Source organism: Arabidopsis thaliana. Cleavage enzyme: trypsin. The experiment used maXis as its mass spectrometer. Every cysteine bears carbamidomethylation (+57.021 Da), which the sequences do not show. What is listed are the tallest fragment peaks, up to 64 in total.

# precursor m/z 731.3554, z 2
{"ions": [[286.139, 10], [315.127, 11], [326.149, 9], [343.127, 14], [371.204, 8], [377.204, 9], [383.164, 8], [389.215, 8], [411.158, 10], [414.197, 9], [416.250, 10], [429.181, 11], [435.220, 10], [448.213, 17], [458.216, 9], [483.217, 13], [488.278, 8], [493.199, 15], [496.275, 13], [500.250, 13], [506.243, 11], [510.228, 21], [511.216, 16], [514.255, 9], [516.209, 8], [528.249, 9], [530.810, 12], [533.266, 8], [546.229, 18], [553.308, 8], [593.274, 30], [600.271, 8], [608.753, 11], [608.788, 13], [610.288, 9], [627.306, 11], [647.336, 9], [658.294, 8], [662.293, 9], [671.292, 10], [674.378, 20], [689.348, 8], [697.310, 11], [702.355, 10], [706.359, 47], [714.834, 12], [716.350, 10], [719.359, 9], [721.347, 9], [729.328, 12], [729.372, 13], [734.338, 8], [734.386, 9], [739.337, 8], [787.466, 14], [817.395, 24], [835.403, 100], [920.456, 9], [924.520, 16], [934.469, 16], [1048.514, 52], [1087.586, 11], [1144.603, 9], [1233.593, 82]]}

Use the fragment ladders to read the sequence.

The precursor ion at m/z 731.3554 carries charge 2+, so its neutral mass is 1460.696 Da.

y ions, from the C-terminus, starting at water plus a proton (19.018):
y ion 377.204: +358.186 = a gap that this step does not resolve
y ion 506.243: +129.039 = E
y ion 593.274: +87.031 = S
y ion 706.359: +113.085 = L/I
y ion 835.403: +129.044 = E
y ion 934.469: +99.066 = V
y ion 1048.514: +114.045 = N
y ion 1233.593: +185.079 = a gap that may be A + N, or G + Q (this step gives no order)
Between the last y ion and the whole peptide (MH+): 228.11 = a gap that may be D + L/I, or E + V, or M + P (this step gives no order)

From the N-terminus, the b series, with one proton (1.007) as its origin:
b ion 286.139: +285.132 = a gap that may be E + R, or V + W (this step gives no order)
b ion 414.197: +128.058 = Q
b ion 627.306: +213.109 = a gap that may be G + R, or N + V (this step gives no order)

Given the precursor mass, the b ion at 286.139 and the y ion at 1233.593 break bonds that are 57.02 apart: G

So far the sequence reads [gap 228.11]GQNVELSE[gap 358.186], with masses in place of the unread parts. I and L are not distinguished.

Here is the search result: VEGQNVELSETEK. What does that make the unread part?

228.11 Da is VE, whose residues add up to 228.111.
358.186 Da is TEK, whose residues add up to 358.185.
Calculated mass 1460.699 Da; observed 1460.696 Da.

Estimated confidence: 99%
Assigned peaks: 286.139 is b3 | 315.127 is int(EGQ) | 377.204 is y3 | 414.197 is b4 | 506.243 is y4 | 510.228 is b5-H2O | 511.216 is b5-NH3 | 593.274 is y5 | 608.788 is y11-NH3++ | 627.306 is b6 | 706.359 is y6 | 817.395 is y7-H2O | 835.403 is y7 | 934.469 is y8 | 1048.514 is y9 | 1233.593 is y11